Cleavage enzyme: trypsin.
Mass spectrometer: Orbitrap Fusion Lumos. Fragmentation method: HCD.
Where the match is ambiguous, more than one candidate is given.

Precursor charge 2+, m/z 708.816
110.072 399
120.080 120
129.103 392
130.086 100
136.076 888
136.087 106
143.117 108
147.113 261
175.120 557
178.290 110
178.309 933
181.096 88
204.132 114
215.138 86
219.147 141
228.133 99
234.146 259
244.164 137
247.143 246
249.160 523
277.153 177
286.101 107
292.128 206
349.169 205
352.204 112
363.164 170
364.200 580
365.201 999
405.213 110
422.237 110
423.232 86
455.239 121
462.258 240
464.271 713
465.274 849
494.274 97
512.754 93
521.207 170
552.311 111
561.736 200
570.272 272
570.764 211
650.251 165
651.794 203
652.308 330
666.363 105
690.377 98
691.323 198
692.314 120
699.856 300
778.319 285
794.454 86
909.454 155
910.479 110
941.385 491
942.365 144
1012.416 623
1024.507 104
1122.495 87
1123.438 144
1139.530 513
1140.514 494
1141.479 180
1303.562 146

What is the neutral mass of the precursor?
First m/z − 1.00728, then × 2: 1415.617 Da.

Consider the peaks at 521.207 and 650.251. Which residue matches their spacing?
A difference of 129.044 is observed; it matches glutamate (E), residue mass 129.043.

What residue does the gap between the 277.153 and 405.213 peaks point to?
It works out to 128.060, which fits glutamine (Q) (residue mass 128.059).

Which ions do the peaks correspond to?
y1 +R: 175.120
y4 +AC(+57.02)D: 521.207
y5 +E: 650.251
y6 +Q: 778.319
y7 +Y: 941.385
y8 +A: 1012.416
y10 +YQ: 1303.562
b2 +IY: 277.153
b3 +Q: 405.213
y9-NH3: 1123.438
y9-H2O²⁺: 561.736
a2: 249.160
YQA internal: 363.164
imm Y: 136.076

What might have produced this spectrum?
IYQAYQEAC(+57.02)DR - confident, 99%

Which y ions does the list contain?
y1, y4, y5, y6, y7, y8 and y10.